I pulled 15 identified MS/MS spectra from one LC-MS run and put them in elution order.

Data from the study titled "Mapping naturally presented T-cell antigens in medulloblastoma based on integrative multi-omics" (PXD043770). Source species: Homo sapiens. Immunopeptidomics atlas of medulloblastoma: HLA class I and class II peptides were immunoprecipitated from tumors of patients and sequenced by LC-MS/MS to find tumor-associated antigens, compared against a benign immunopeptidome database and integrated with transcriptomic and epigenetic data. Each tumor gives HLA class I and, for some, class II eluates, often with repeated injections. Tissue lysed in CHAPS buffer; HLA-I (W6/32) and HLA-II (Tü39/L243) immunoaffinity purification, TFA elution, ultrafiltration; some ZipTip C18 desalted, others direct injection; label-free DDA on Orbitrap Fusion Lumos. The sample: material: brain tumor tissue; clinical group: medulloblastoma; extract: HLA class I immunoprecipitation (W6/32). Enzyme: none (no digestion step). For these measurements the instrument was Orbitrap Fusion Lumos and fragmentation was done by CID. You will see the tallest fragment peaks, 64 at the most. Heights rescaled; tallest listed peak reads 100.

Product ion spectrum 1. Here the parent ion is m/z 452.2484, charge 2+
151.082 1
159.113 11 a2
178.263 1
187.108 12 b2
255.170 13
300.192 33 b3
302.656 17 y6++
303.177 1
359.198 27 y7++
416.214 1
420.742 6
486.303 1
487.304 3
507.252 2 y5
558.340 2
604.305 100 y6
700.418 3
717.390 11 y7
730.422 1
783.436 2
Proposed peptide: SVIPGSTSR, 0.90
Intensity explained: 86%
Source protein: Calcium/calmodulin-dependent protein kinase kinase 1 (CAMKK1, Q8N5S9)

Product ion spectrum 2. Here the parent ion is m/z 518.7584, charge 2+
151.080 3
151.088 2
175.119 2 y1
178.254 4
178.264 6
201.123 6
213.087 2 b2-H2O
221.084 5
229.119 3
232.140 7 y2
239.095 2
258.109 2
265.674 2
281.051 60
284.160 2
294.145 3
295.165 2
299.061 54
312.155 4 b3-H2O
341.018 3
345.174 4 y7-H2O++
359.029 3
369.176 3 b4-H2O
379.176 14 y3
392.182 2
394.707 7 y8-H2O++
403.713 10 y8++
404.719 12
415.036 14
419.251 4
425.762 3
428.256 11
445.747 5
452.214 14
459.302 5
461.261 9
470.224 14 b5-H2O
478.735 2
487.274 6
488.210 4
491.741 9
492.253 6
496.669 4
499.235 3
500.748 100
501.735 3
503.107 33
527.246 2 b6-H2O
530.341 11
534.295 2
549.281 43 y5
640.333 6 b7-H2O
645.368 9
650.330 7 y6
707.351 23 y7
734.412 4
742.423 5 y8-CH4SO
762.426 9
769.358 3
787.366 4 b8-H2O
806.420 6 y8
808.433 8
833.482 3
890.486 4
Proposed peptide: ETVGTGIM[+15.9949]GR, 0.99
Intensity explained: 26%
Source protein: Type II inositol 1,4,5-trisphosphate 5-phosphatase (INPP5B, P32019)

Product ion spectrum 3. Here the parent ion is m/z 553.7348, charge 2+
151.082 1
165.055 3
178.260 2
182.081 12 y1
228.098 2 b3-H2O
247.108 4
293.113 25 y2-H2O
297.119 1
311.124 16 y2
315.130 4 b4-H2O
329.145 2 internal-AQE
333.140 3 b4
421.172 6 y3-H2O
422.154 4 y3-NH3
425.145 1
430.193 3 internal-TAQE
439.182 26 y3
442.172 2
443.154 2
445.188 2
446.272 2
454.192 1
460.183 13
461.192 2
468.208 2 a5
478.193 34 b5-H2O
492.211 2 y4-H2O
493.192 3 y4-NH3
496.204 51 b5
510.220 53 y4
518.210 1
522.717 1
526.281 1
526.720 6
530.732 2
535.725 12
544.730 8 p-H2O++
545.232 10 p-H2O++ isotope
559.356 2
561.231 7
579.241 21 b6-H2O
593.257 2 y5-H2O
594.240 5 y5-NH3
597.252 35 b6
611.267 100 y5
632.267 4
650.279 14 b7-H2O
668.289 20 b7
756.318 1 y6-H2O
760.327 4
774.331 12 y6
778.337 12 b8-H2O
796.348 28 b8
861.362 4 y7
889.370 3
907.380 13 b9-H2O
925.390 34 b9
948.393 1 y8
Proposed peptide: GTSSYTAQEY, 0.99
Intensity explained: 88%
Source protein: Probable ATP-dependent RNA helicase DDX17 (DDX17, Q92841)

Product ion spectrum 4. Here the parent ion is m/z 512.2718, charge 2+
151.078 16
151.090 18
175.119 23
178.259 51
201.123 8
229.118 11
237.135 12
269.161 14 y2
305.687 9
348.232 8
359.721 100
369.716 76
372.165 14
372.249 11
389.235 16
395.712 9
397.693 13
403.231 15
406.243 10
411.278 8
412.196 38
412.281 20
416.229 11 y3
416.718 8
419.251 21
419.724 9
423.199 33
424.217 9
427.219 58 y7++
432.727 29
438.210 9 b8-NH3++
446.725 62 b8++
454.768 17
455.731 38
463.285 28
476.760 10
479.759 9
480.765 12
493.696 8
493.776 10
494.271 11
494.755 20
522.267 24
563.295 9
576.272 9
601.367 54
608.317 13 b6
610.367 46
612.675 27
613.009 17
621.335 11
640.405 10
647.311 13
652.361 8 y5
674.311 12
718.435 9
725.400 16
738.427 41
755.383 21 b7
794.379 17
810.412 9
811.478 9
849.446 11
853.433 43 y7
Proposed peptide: AVSNHVFHL, 0.99
Intensity explained: 18%
Source protein: Zinc finger MIZ domain-containing protein 1 (ZMIZ1, Q9ULJ6)

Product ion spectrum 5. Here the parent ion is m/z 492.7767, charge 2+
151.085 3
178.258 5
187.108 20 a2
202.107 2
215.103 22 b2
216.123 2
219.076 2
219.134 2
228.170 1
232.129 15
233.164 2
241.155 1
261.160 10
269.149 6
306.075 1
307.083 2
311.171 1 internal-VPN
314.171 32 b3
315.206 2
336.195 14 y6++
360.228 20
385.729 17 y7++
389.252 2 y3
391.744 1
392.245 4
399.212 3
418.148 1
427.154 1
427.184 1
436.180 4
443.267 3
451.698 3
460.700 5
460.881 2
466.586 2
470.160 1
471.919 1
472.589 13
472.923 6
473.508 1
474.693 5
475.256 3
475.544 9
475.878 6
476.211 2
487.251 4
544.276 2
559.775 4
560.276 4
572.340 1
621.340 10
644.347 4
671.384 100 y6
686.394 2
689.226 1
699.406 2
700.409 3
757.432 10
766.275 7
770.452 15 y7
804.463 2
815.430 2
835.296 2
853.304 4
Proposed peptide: DVVPNATIR, 0.90
Intensity explained: 51%

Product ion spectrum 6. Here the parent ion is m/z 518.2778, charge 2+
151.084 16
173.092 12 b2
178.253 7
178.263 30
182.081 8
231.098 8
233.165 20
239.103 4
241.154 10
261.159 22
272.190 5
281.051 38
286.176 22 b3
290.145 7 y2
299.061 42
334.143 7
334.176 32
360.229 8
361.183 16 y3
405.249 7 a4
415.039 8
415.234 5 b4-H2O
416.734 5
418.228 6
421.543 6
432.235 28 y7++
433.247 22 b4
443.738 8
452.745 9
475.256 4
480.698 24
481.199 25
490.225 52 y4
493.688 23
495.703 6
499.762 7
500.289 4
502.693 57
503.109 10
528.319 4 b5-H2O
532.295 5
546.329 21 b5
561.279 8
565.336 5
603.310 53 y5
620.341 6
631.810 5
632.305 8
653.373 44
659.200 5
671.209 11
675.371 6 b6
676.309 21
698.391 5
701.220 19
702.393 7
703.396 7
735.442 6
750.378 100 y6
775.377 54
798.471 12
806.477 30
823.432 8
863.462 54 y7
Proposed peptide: TAIFIEADR, 0.99
Intensity explained: 36%
Source protein: Protein spinster homolog 1 (SPNS1, Q9H2V7)
Probable second peptide in the scan: TEAGLKVVGY [z=2] - 182.081 -> y1 | 231.098 -> b2 | 239.103 -> y2 | 565.336 -> y5 | 735.442 -> y7 | 798.471 -> b8 | 806.477 -> y8

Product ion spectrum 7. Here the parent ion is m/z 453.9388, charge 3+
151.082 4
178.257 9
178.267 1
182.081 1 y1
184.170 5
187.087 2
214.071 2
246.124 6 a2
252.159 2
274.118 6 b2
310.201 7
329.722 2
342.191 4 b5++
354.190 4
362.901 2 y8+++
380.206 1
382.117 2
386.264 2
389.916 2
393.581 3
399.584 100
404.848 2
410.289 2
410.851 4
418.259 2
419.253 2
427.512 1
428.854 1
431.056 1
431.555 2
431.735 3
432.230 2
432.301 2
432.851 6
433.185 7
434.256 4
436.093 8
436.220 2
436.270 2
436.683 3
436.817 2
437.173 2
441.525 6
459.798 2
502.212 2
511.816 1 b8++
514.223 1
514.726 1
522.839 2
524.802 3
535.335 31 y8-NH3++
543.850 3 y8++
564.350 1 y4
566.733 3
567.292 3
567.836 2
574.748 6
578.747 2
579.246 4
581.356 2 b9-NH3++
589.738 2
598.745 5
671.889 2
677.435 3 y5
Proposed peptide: SWPRRLLLRY, 0.99
Intensity explained: 20%
Source protein: Protein APCDD1 (APCDD1, Q8J025)

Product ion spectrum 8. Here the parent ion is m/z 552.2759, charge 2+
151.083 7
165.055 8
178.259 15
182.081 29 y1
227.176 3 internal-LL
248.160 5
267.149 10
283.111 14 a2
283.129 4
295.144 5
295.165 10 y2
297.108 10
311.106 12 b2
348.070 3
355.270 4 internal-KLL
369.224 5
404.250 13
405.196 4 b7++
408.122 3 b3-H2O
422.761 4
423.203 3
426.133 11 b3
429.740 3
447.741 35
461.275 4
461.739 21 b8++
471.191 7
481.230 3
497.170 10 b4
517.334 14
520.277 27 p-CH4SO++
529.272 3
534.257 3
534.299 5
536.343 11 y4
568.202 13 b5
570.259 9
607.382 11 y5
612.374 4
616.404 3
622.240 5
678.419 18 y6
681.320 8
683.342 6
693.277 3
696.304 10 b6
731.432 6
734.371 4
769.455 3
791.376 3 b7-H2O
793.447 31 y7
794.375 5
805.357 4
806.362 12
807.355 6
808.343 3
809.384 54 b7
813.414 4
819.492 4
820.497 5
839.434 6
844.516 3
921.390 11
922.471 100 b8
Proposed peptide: M[+15.9949]YDAAKLLY, 0.99
Intensity explained: 59%
Source protein: Clathrin heavy chain 1 (CLTC, Q00610)

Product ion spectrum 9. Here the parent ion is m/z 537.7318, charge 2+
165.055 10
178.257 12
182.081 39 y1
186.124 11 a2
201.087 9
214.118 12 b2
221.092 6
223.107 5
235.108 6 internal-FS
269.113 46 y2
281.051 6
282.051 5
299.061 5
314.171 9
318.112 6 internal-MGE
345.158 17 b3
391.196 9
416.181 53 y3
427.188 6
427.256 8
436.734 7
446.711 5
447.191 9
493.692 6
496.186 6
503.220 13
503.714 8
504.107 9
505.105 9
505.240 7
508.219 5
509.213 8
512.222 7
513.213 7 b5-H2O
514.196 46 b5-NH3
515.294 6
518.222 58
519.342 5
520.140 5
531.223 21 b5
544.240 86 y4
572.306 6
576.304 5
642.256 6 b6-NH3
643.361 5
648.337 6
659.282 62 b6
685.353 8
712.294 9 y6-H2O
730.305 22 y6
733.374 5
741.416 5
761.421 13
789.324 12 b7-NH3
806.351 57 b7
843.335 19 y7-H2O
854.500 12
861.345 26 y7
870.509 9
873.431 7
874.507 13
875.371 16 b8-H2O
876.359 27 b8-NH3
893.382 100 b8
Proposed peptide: NVMGEQFSY, 0.99
Intensity explained: 67%
Source protein: V-type proton ATPase subunit S1 (ATP6AP1, Q15904)

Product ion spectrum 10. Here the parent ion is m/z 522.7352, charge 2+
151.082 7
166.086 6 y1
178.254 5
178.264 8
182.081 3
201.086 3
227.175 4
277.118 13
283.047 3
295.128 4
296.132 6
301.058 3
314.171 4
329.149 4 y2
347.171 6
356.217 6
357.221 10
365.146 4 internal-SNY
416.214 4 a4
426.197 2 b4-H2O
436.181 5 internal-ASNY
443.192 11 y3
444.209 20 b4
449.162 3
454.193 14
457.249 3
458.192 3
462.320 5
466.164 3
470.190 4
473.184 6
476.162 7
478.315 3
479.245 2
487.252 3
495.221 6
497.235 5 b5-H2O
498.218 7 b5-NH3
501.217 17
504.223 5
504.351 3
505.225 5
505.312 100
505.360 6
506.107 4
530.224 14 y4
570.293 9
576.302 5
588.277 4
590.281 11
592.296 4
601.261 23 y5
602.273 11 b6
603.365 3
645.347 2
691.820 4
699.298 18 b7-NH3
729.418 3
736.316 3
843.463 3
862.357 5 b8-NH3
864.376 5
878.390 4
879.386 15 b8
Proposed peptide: SENIASNYF, 0.99
Intensity explained: 31%
Source protein: Kinesin-like protein KIF17 (KIF17, Q9P2E2)

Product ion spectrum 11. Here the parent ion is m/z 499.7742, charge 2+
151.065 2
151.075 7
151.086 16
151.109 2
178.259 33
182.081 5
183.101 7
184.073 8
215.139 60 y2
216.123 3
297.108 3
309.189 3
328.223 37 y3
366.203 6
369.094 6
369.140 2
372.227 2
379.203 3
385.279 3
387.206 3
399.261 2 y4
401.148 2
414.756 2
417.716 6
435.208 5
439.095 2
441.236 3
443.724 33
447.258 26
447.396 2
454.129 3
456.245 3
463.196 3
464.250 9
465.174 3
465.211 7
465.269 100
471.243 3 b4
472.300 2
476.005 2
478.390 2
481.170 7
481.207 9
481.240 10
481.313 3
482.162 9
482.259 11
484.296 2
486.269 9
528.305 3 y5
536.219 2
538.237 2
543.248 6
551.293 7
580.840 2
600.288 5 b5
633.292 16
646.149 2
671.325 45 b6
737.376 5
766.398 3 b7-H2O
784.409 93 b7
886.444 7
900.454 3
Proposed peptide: VELEEALPV, 0.99
Intensity explained: 36%
Source protein: Histone H1.10 (H1-10, Q92522)

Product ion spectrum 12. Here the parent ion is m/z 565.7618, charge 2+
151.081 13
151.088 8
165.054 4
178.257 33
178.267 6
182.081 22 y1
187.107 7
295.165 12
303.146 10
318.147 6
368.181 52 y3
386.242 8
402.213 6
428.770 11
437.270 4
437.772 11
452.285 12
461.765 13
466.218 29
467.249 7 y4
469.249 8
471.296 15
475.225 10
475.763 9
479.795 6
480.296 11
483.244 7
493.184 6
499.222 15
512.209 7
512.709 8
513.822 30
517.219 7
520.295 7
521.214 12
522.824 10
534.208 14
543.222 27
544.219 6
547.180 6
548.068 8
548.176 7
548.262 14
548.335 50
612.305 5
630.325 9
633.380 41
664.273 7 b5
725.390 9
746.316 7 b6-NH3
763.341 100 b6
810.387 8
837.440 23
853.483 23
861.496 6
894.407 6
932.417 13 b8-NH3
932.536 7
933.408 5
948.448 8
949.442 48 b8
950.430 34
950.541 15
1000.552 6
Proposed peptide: WENSFVSVY, 0.90
Intensity explained: 27%
Source protein: Pre-mRNA-processing-splicing factor 8 (PRPF8, Q6P2Q9)

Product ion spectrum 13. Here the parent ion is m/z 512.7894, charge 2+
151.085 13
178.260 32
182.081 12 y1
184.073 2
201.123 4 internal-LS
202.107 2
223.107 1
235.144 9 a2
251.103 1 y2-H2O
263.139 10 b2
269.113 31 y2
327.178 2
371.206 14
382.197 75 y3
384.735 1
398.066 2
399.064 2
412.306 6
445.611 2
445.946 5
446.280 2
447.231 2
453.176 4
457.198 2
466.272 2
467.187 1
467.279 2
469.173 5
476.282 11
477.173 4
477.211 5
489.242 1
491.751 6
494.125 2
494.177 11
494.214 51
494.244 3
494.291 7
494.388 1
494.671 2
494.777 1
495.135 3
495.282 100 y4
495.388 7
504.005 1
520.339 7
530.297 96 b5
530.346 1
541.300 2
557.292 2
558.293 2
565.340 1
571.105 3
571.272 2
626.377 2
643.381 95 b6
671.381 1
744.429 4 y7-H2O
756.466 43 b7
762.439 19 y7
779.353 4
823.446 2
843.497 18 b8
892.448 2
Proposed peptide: YVPGLLLSY, 0.99
Intensity explained: 67%
Source protein: Reticulophagy regulator 3 (RETREG3, Q86VR2)

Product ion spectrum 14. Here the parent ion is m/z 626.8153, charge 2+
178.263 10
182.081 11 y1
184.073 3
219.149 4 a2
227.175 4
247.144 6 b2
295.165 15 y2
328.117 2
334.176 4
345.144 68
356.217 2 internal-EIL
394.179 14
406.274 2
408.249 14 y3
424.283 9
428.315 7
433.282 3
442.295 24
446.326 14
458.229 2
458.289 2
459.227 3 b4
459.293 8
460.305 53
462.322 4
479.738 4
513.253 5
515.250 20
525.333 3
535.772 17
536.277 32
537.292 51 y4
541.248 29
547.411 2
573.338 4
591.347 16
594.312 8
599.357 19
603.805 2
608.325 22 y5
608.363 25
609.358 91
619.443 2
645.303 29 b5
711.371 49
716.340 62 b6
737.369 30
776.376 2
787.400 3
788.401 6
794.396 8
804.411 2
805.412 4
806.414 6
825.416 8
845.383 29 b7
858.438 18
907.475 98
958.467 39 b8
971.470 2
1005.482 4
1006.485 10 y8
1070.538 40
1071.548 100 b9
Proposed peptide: FVPDWAEILY, 0.99
Intensity explained: 33%
Source protein: Spatacsin (SPG11, Q96JI7)
Probable second peptide in the scan: VFM[+15.9949]FPVGLYY [z=2] - 345.144 -> y2 | 394.179 -> b3 | 458.229 -> y3 | 515.250 -> y4 | 541.248 -> b4 | 711.371 -> y6 | 737.369 -> b6 | 794.396 -> b7 | 858.438 -> y7 | 907.475 -> b8 | 1070.538 -> b9

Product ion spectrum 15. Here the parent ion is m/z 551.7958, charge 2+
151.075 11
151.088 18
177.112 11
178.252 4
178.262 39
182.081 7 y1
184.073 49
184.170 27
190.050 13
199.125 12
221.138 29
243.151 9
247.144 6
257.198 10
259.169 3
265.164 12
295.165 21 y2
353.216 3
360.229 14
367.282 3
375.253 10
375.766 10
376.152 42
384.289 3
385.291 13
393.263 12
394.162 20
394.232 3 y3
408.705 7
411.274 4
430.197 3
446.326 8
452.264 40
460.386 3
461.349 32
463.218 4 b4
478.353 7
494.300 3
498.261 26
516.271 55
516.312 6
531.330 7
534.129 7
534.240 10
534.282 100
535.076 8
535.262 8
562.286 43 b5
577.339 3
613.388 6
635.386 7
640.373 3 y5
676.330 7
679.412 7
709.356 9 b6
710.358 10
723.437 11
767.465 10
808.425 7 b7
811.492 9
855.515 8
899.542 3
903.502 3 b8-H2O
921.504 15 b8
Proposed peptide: SVFEVFVLY, 0.90
Intensity explained: 13%
Source protein: Methylenetetrahydrofolate reductase (NADPH) (MTHFR, P42898)